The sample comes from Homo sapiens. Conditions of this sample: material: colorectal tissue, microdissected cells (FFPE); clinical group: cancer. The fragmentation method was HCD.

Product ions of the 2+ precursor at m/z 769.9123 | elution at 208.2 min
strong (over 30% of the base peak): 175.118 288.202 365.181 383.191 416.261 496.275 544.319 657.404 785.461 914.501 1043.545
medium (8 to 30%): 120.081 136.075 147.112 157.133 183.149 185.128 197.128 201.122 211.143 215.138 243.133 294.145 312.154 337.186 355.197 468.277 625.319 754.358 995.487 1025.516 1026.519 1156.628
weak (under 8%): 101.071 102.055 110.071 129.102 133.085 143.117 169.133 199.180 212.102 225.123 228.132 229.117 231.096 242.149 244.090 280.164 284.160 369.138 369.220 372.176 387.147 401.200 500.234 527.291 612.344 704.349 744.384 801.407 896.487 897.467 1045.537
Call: [-17.0265]-QISALEEQLQQIR (0.99)
Formula: C66H111N19O23
Theoretical neutral mass: 1537.8100 Da
Precursor error: +0.0 ppm
Source protein: Keratin, type I cytoskeletal 10 (KRT10, P13645)
Position in protein: 410-422
Precursor neutral mass: 1537.810 Da
Peak annotations: 101.071 [imm. Q]; 102.055 [imm. E]; 157.133 [internal AL-CO]; 175.118 [y1+]; 185.128 [internal AL]; 197.128 [a2+]; 201.122 [internal IS]; 215.138 [internal LE-CO]; 225.123 [b2+]; 242.149 [internal QL]; 243.133 [internal LE]; 284.160 [a3+]; 288.202 [y2+]; 294.145 [b3-H2O+]; 312.154 [b3+]; 355.197 [a4+]; 365.181 [b4-H2O+]; 369.138 [internal EEQ-H2O]; 372.176 [internal LEE]; 383.191 [b4+]; 387.147 [internal EEQ]; 401.200 [internal SALE]; 416.261 [y3+]; 468.277 [a5+]; 496.275 [b5+]; 500.234 [internal LEEQ]; 527.291 [y4-NH3+]; 544.319 [y4+]; 625.319 [b6+]; 657.404 [y5+]; 754.358 [b7+]; 785.461 [y6+]; 896.487 [y7-H2O+]; 897.467 [y7-NH3+]; 914.501 [y7+]; 1026.519 [y8-NH3+]; 1043.545 [y8+]; 1156.628 [y9+]